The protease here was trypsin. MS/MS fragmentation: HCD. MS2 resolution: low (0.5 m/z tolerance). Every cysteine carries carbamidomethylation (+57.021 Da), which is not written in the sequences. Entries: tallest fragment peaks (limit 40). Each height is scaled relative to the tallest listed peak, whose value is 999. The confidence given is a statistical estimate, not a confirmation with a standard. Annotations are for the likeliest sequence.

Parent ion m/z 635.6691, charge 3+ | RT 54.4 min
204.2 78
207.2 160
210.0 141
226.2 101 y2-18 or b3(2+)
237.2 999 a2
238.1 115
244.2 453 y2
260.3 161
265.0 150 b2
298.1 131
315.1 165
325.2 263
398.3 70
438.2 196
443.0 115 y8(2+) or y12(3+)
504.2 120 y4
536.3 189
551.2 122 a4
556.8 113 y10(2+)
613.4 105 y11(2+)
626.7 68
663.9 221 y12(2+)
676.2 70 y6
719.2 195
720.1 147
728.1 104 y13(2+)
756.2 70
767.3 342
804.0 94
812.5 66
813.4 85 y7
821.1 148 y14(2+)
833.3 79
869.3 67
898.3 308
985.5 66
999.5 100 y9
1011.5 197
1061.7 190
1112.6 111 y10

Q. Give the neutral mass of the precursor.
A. Applying (m/z − 1.00728) × 3 yields 1903.985 Da.

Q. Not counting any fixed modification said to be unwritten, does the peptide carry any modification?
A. No, there is none to report.

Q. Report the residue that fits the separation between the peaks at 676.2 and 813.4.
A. The gap amounts to 137.2; the matching residue is histidine (H) at residue mass 137.1.

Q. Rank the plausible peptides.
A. TYWQTILDAHTAFLPK, 0.99

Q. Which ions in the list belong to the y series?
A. y2, y4, y6, y7, y9, y10, y11, y12, y13 and y14.

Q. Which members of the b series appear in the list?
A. b2.

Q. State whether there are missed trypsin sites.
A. No, none.